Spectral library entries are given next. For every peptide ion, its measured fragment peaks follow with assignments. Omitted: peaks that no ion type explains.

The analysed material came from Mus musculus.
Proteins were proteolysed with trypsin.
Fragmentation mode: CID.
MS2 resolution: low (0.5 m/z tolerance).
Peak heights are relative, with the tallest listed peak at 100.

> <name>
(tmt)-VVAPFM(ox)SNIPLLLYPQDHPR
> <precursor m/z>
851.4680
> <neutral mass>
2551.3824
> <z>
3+
MZ	Rel. Int. %	annotation
392.31	8	y3-NH3
409.23	16	y3
428.39	9	b2
499.41	50	b3
500.50	10	b3 isotope
546.78	12	b8++
603.09	100	b9++
675.23	77	y11++
743.41	24	b5
744.37	11	b5 isotope
749.45	61	y6
750.36	25	y6 isotope
764.83	19	b12++
820.98	8	b13++
890.45	13	b6
912.47	38	y7
1025.57	30	y8
1026.54	16	y8 isotope
1027.80	8	y17++
1138.68	10	y9
1141.61	20	b18++
1189.72	7	b19++
1204.68	68	b9
1348.76	45	y11
Estimated confidence: confident

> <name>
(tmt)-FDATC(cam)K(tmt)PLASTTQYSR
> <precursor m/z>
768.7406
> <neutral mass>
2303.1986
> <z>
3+
MZ	Rel. Int. %	annotation
492.41	40	b2
493.33	10	b2 isotope
591.54	56	b6++
696.62	33	b8++
732.21	25	b9++ or y11-H2O++
741.27	12	y11++
763.14	28	prec-H2O+++
842.50	40	y7
871.76	9	y13++
876.83	11	b12++
907.39	100	y14++
913.44	12	y8
940.86	30	b13++
964.79	20	y15++
1022.34	15	b14++
1123.55	31	y10
Estimated confidence: confident